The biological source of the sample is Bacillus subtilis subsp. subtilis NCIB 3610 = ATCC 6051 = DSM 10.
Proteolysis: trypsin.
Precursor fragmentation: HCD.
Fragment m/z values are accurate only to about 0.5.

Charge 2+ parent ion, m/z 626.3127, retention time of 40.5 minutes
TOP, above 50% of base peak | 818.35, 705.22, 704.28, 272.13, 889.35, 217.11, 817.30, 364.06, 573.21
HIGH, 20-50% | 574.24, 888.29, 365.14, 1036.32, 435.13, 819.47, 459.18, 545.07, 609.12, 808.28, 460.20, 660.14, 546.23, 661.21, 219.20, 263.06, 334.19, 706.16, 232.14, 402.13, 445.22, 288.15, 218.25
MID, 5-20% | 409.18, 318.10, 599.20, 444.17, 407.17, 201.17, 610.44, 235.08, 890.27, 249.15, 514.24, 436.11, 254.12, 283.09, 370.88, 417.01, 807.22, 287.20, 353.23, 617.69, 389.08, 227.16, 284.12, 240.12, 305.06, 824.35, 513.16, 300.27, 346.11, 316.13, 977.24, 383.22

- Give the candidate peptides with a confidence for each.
  1. TDFALMNGGGIR (confident)

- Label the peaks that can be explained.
  217.11 (b2+); 287.20 (y6++); 288.15 (y2+); 346.11 (b3-H2O+); 364.06 (b3+); 402.13 (y4+); 407.17 (a4+); 409.18 (y8++); 417.01 (b4-H2O+); 435.13 (b4+); 459.18 (y5+); 573.21 (y6+); 704.28 (y7+); 817.30 (y8+); 888.29 (y9+); 889.35 (b9-H2O+)

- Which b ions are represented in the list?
  b2, b3 and b4.

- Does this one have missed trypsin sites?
  Missed sites: 0.

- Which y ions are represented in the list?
  y2, y4, y5, y6, y7, y8 and y9.